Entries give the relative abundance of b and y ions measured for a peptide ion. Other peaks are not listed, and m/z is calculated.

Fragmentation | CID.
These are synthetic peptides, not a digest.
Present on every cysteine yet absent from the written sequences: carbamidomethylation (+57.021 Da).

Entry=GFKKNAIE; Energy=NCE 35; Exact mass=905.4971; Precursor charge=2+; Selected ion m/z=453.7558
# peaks
380.229 ... 100 (b7^2)
759.451 ... 41 (b7)
351.711 ... 40 (y6^2)
574.320 ... 27 (y5)
702.414 ... 27 (y6)
148.060 ... 19 (y1)
205.097 ... 19 (b2)
646.367 ... 17 (b6)
575.330 ... 15 (b5)
261.145 ... 11 (y2)
425.245 ... 9 (y7^2)
333.192 ... 4 (b3)
323.687 ... 2 (b6^2)
446.225 ... 2 (y4)
461.287 ... 2 (b4)
332.182 ... 1 (y3)
END

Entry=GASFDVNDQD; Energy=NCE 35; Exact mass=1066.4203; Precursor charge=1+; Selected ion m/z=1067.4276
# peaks
806.332 ... 100 (b8)
934.390 ... 96 (b9)
939.369 ... 55 (y8)
577.262 ... 37 (b6)
491.173 ... 33 (y4)
852.337 ... 30 (y7)
691.305 ... 23 (b7)
705.269 ... 22 (y6)
590.242 ... 19 (y5)
377.130 ... 4 (y3)
478.193 ... 4 (b5)
END

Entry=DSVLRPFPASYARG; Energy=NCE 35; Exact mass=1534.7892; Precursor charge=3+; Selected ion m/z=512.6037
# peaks
617.838 ... 100 (y11^2)
553.273 ... 66 (y5)
667.372 ... 56 (y12^2)
668.373 ... 55 (b6)
361.185 ... 54 (y7^2)
492.269 ... 47 (b9^2)
483.246 ... 42 (y9^2)
561.296 ... 32 (y10^2)
815.441 ... 32 (b7)
466.241 ... 24 (y4)
535.785 ... 24 (b10^2)
456.751 ... 23 (b8^2)
624.310 ... 22 (y6)
408.224 ... 19 (b7^2)
721.363 ... 17 (y7)
303.178 ... 16 (y3)
571.320 ... 16 (b5)
302.135 ... 11 (b3)
203.066 ... 10 (b2)
277.140 ... 6 (y5^2)
415.219 ... 6 (b4)
286.164 ... 3 (b5^2)
983.531 ... 3 (b9)
334.690 ... 2 (b6^2)
434.719 ... 2 (y8^2)
710.888 ... 2 (y13^2)
965.484 ... 2 (y9)
233.624 ... 1 (y4^2)
END

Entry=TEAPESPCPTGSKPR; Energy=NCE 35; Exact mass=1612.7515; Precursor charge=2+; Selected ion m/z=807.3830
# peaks
656.819 ... 100 (y12^2)
692.338 ... 87 (y13^2)
999.504 ... 49 (y9)
1086.536 ... 21 (y10)
544.320 ... 20 (y5)
742.421 ... 18 (y7)
1312.631 ... 10 (y12)
272.172 ... 4 (y2)
902.451 ... 4 (y8)
1215.579 ... 4 (y11)
500.256 ... 3 (y9^2)
615.262 ... 3 (b6)
756.859 ... 3 (y14^2)
872.345 ... 3 (b8)
1342.594 ... 3 (b13)
302.135 ... 2 (b3)
528.230 ... 2 (b5)
608.293 ... 2 (y11^2)
1383.669 ... 2 (y13)
400.267 ... 1 (y3)
451.729 ... 1 (y8^2)
487.299 ... 1 (y4)
645.368 ... 1 (y6)
1070.446 ... 1 (b10)
1214.499 ... 1 (b12)
END

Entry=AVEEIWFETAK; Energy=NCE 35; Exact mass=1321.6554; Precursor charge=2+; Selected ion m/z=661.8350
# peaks
781.388 ... 100 (y6)
595.309 ... 49 (y5)
542.282 ... 41 (b5)
576.782 ... 30 (y9^2)
1152.557 ... 29 (y9)
894.472 ... 28 (y7)
728.361 ... 27 (b6)
448.240 ... 25 (y4)
429.198 ... 22 (b4)
1023.515 ... 22 (y8)
1004.472 ... 19 (b8)
875.430 ... 18 (b7)
319.198 ... 17 (y3)
1105.520 ... 11 (b9)
1176.557 ... 8 (b10)
300.155 ... 6 (b3)
626.316 ... 5 (y10^2)
218.150 ... 4 (y2)
391.198 ... 2 (y6^2)
447.740 ... 2 (y7^2)
512.261 ... 2 (y8^2)
END